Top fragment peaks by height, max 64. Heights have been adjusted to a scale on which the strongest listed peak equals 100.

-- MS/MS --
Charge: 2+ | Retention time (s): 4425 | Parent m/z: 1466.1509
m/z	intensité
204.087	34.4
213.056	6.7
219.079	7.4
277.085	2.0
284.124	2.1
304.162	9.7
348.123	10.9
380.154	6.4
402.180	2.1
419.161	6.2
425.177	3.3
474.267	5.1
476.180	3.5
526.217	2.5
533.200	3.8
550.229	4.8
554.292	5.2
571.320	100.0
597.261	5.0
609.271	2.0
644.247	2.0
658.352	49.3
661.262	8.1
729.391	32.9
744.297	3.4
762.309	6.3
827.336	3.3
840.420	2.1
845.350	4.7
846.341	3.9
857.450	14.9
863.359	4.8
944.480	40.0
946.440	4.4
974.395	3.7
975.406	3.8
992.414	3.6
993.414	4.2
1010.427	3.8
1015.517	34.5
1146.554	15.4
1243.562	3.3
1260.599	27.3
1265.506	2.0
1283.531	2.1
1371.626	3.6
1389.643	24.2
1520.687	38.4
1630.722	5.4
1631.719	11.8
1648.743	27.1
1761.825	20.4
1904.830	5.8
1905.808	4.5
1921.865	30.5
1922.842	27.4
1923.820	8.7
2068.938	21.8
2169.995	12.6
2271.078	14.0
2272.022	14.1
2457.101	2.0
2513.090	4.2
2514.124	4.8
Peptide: AM[+15.9949]EAGGQTTFC[+57.0215]LQMENMASQASPGIER
Confidence: 90%
Formula: C118H191N35O44S4 | Explained intensity: 80% | Backbone bonds with an ion: 23 of 26 | Protein match: Alpha-2-macroglobulin (DPMN_107739, A0A9D4K7I7) | Protein positions: 33-59 | Species: Dreissena polymorpha | Stretches of unproven order: A1-M2, G24-I25, E26-R27
Assigned peaks: 571.320: y5, 658.352: y6, 944.480: y9, 1520.687: y14, 1015.517: y10, 729.391: y7, 1921.865: y17, 1260.599: y12, 1648.743: y15, 1389.643: y13, 2068.938: y18, 1761.825: y16, 1146.554: y11, 857.450: y8, 2169.995: y19, 1631.719: y15-NH3, 348.123: b3, 304.162: y2, 661.262: b7, 219.079: b2, 762.309: b8, 419.161: b4, 1904.830: y17-NH3, 1630.722: y15-H2O, 554.292: y5-NH3, 474.267: y4, 597.261: b7-CH4SO, 863.359: b9, 845.350: b9-H2O, 993.414: b10-H2O iso1, 846.341: b9-NH3, 533.200: b6, 1010.427: b10, 1371.626: y13-H2O, 992.414: b10-H2O, 476.180: b5, 744.297: b8-H2O, 1243.562: y12-NH3, 284.124: b3-CH4SO, 1283.531: b12, 402.180: int C[+57.0215]LQ, 840.420: y8-NH3, 277.085: int M[+15.9949]E

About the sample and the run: The biological source of the sample is Dreissena polymorpha. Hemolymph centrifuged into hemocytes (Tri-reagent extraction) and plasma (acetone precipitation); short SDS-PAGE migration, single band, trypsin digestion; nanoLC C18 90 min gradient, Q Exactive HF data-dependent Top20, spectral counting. The digestion used trypsin. Recorded on Q Exactive HF.